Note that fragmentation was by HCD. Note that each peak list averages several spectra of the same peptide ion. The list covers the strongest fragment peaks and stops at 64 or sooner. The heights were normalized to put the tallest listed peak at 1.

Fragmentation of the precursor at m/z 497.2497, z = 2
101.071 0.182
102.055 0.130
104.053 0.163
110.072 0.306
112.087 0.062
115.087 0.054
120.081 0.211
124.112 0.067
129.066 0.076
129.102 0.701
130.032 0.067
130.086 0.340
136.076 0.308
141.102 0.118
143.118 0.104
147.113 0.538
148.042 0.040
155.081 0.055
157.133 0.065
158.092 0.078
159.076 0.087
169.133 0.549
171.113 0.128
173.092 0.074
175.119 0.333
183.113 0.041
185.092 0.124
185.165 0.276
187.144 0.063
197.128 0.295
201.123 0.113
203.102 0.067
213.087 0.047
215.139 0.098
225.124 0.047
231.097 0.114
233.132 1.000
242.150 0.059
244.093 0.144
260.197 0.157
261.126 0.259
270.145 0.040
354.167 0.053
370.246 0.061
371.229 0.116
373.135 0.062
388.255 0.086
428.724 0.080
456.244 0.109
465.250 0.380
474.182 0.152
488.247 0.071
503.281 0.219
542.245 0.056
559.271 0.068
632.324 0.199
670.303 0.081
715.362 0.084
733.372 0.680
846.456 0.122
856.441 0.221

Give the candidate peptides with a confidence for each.
M[+15.9949]LTEDQIK
Chance of being right: 0.99

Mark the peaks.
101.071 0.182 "Q immonium"
102.055 0.130 "E immonium"
104.053 0.163 "M immonium"
110.072 0.306 "?"
112.087 0.062 "?"
115.087 0.054 "?"
120.081 0.211 "?"
124.112 0.067 "?"
129.066 0.076 "?"
129.102 0.701 "y1-H2O"
130.032 0.067 "?"
130.086 0.340 "y1-NH3"
136.076 0.308 "?"
141.102 0.118 "?"
143.118 0.104 "?"
147.113 0.538 "y1"
148.042 0.040 "?"
155.081 0.055 "?"
157.133 0.065 "?"
158.092 0.078 "?"
159.076 0.087 "?"
169.133 0.549 "?"
171.113 0.128 "?"
173.092 0.074 "?"
175.119 0.333 "?"
183.113 0.041 "?"
185.092 0.124 "?"
185.165 0.276 "?"
187.144 0.063 "?"
197.128 0.295 "b2-CH4SO"
201.123 0.113 "?"
203.102 0.067 "?"
213.087 0.047 "?"
215.139 0.098 "?"
225.124 0.047 "?"
231.097 0.114 "?"
233.132 1.000 "a2"
242.150 0.059 "?"
244.093 0.144 "?"
260.197 0.157 "y2"
261.126 0.259 "b2"
270.145 0.040 "?"
354.167 0.053 "?"
370.246 0.061 "y3-H2O"
371.229 0.116 "y3-NH3"
373.135 0.062 "int EDQ"
388.255 0.086 "y3"
428.724 0.080 "?"
456.244 0.109 "?"
465.250 0.380 "parent-CH4SO(2+)"
474.182 0.152 "int TEDQ"
488.247 0.071 "parent-H2O(2+)"
503.281 0.219 "y4"
542.245 0.056 "b5-CH4SO"
559.271 0.068 "?"
632.324 0.199 "y5"
670.303 0.081 "b6-CH4SO"
715.362 0.084 "y6-H2O"
733.372 0.680 "y6"
846.456 0.122 "y7"
856.441 0.221 "?"

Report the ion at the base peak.
The ion observed at m/z 233.132 is a2. It represents the first 2 residues (ML), charge 1+, minus CO.

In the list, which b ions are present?
b2.

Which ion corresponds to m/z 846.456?
Identity of m/z 846.456: y7 - the last 7 residues (LTEDQIK), charge 1+.

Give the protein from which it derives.
ATP-dependent zinc metalloprotease FtsH (ftsH, P0AAI3), residues 141 to 148.